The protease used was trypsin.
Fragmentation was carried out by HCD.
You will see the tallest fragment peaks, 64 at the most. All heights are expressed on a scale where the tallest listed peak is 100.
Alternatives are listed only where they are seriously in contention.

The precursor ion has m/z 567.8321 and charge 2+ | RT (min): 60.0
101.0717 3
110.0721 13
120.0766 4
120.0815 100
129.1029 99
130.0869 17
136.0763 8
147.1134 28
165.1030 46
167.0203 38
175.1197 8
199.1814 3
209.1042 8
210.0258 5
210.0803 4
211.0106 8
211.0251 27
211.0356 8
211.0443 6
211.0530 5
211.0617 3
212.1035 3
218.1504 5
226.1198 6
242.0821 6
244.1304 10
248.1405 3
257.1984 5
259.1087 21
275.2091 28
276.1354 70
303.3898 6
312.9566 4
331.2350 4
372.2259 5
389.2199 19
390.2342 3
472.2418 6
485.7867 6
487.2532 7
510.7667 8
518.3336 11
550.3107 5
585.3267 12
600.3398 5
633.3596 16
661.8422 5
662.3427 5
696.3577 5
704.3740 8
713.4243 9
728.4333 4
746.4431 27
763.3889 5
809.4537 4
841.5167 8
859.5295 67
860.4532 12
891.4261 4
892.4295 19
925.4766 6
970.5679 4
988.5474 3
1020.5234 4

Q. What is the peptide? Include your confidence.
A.
  FQLIDKDKK: firm

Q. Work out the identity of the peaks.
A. 101.07 (imm Q); 120.08 (imm F); 129.10 (y1-H2O); 130.09 (y1-NH3); 147.11 (y1); 244.13 (DK internal); 248.14 (a2); 257.20 (y2-H2O); 259.11 (b2-NH3); 275.21 (y2); 276.14 (b2); 372.23 (y3-H2O); 389.22 (b3); 390.23 (y3); 472.24 (IDKD internal); 485.79 (y8-NH3^2); 487.25 (DKDK internal); 518.33 (y4); 633.36 (y5); 728.43 (y6-H2O); 746.44 (y6); 841.52 (y7-H2O); 859.53 (y7); 860.45 (b7); 970.57 (y8-NH3); 988.55 (b8)